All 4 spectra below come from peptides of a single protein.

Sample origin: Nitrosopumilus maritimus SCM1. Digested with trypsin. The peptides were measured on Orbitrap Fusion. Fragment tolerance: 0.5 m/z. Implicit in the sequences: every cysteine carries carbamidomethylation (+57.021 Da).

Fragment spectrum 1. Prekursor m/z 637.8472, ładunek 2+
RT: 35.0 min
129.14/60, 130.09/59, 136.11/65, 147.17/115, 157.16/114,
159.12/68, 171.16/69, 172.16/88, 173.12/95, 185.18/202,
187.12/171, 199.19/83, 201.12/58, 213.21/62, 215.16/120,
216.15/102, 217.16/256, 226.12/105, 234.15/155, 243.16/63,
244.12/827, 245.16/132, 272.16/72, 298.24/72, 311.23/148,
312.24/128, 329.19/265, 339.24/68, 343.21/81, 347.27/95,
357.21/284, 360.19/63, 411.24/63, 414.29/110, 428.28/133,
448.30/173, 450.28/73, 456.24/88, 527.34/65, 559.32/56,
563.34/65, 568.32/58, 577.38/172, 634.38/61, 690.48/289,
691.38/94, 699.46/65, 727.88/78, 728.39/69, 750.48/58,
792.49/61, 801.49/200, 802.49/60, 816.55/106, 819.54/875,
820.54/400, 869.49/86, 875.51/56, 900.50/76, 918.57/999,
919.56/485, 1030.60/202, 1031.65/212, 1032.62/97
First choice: GDALVELETLSK (0.99)
Peak assignments:
918.57: y8
819.54: y7
244.12: b3
919.56: y8 13C
820.54: y7 13C
690.48: y6
357.21: b4
329.19: a4
217.16: y2-NH3
1031.65: y9
801.49: y7-H2O
448.30: y4
577.38: y5
234.15: y2
428.28: a5
147.17: y1
226.12: b3-H2O
1032.62: y9 13C
173.12: b2
347.27: y3
691.38: y6 13C
456.24: b5
339.24: b4-H2O
129.14: y1-H2O
568.32: b6-NH3
559.32: y5-H2O

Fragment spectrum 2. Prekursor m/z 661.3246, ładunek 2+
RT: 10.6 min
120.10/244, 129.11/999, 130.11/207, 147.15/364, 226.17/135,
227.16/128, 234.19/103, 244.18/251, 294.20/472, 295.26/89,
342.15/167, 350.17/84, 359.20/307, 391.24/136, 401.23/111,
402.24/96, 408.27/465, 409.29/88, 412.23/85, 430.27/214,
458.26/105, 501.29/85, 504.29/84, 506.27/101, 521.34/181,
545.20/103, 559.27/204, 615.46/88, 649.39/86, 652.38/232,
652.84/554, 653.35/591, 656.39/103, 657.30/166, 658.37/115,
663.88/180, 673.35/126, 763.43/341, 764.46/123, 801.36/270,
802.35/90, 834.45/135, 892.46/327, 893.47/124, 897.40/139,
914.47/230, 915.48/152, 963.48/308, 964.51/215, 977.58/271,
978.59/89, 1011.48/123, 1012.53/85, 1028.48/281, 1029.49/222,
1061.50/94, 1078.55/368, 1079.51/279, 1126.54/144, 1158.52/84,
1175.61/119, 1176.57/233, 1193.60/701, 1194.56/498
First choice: KDDAENQLNFK (0.99)
Peak assignments:
129.11: y1-H2O
1193.60: y10
1194.56: y10 13C
294.20: y2
408.27: y3
1078.55: y9
147.15: y1
763.43: y6
892.46: y7
963.48: y8
359.20: b3
1028.48: b9
1079.51: y9 13C
801.36: b7
244.18: b2
120.10: immonium F
1176.57: y10-NH3
652.38: parent-H2O++
914.47: b8
1029.49: b9 13C
964.51: y8 13C
430.27: b4
559.27: b5
521.34: y4
342.15: b3-NH3
915.48: b8 13C
897.40: b8-NH3
391.24: y3-NH3
226.17: b2-H2O
673.35: b6
893.47: y7 13C
764.46: y6 13C
1011.48: b9-NH3
1175.61: b10
401.23: b7++
1061.50: y9-NH3
802.35: b7 13C
409.29: y3 13C
649.39: y5
1012.53: b9-NH3 13C
412.23: b4-H2O
1158.52: b10-NH3
504.29: y4-NH3

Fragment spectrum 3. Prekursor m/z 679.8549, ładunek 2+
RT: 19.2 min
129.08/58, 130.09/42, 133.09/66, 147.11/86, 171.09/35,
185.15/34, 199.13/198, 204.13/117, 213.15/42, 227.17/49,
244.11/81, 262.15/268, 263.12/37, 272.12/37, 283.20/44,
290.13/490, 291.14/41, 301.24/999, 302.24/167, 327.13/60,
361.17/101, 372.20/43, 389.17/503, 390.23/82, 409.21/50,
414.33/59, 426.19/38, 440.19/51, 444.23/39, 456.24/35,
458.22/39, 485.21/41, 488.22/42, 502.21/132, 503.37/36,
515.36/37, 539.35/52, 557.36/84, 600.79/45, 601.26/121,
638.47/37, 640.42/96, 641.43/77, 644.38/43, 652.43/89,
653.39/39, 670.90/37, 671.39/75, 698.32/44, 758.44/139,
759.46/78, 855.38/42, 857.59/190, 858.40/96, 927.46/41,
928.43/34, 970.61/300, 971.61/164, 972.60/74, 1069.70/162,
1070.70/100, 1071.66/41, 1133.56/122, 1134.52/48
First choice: CEVLVNETIPGK (0.99)
Peak assignments:
301.24: y3
389.17: b3
290.13: b2
970.61: y9
262.15: a2
857.59: y8
971.61: y9 13C
1069.70: y10
758.44: y7
502.21: b4
601.26: b5
204.13: y2
361.17: a3
1070.70: y10 13C
858.40: y8 13C
147.11: y1
390.23: b3 13C
759.46: y7 13C
133.09: a1
414.33: y4
129.08: y1-H2O
698.32: b6-NH3
283.20: y3-H2O
644.38: y6
372.20: b3-NH3
927.46: b8-H2O
272.12: b2-H2O
515.36: y5
670.90: parent-H2O++
503.37: b4 13C

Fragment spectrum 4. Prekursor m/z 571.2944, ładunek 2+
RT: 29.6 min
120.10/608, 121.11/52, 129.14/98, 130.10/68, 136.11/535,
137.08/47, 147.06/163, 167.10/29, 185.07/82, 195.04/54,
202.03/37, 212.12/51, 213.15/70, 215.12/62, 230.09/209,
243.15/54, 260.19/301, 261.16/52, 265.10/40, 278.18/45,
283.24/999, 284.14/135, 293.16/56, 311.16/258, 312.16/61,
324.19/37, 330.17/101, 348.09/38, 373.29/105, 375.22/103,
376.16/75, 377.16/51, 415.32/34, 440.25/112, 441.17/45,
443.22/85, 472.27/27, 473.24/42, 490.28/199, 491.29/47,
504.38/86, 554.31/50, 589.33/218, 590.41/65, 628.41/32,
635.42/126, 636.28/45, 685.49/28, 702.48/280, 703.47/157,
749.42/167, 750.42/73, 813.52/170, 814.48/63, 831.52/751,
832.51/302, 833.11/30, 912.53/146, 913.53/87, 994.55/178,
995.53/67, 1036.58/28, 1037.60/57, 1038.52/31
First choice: FYEIVDDIK (0.99)
Peak assignments:
283.24: a2
831.52: y7
136.11: immonium Y
832.51: y7 13C
260.19: y2
702.48: y6
311.16: b2
589.33: y5
490.28: y4
994.55: y8
813.52: y7-H2O
749.42: b6-H2O
147.06: y1
703.47: y6 13C
440.25: b3
375.22: y3
129.14: y1-H2O
750.42: b6-H2O 13C
995.53: b8
590.41: y5 13C
293.16: b2-H2O
243.15: y2-NH3
491.29: y4 13C
441.17: b3 13C
473.24: y4-NH3
685.49: y6-NH3
472.27: y4-H2O

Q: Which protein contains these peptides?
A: Uncharacterized protein (Nmar_1483, A9A4S5).

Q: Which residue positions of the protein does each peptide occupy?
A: CEVLVNETIPGK (94-105), FYEIVDDIK (142-150), GDALVELETLSK (171-182), KDDAENQLNFK (185-195).

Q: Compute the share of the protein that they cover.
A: Together they cover 44 out of 209 residues (21%).